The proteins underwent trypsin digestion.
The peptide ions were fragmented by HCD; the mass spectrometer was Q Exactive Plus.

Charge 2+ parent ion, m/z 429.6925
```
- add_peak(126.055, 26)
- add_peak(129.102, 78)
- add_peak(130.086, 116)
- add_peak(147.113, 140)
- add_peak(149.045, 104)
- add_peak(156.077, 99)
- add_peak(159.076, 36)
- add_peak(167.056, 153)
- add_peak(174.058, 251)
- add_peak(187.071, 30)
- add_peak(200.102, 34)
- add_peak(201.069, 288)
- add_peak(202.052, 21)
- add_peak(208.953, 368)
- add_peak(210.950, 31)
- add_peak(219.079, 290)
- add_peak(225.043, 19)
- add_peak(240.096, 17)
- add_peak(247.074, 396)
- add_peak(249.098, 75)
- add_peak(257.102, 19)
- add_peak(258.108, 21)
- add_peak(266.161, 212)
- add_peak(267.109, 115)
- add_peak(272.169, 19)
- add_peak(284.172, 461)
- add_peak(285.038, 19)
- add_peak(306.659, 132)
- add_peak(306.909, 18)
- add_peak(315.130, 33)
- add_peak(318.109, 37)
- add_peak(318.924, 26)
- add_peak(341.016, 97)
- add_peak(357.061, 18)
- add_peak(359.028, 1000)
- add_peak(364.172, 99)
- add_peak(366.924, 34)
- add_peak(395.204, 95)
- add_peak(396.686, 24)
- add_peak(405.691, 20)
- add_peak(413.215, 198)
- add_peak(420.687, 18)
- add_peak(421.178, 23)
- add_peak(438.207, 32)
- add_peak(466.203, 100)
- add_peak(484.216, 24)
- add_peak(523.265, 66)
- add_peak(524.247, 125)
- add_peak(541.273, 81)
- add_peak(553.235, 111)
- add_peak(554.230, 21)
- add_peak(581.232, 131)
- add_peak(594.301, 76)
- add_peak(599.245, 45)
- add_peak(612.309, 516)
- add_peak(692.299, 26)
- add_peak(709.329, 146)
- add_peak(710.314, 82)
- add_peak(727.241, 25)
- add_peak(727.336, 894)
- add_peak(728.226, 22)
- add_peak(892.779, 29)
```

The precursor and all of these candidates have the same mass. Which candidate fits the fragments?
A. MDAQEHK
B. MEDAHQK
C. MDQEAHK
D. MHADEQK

A. Totals of matched b and y ions: 10 for A, 3 for B, 7 for C and 3 for D.

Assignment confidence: 99%
Fragment matches: 129.10 [y1-H2O] | 130.09 [y1-NH3] | 147.11 [y1] | 159.08 [DA-CO internal] | 187.07 [DA internal] | 200.10 [AQ internal] | 219.08 [a2] | 240.10 [QE-H2O internal] | 247.07 [b2] | 249.10 [EH-H2O internal] | 258.11 [QE internal] | 266.16 [y2-H2O] | 267.11 [EH internal] | 284.17 [y2] | 306.66 [y5^2] | 315.13 [DAQ internal] | 318.11 [b3] | 364.17 [y6^2] | 395.20 [y3-H2O] | 413.22 [y3] | 420.69 [prec-H2O^2] | 421.18 [prec-NH3^2] | 466.20 [AQEH internal] | 523.27 [y4-H2O] | 524.25 [y4-NH3] | 541.27 [y4] | 594.30 [y5-H2O] | 612.31 [y5] | 709.33 [y6-H2O] | 710.31 [y6-NH3] | 727.34 [y6]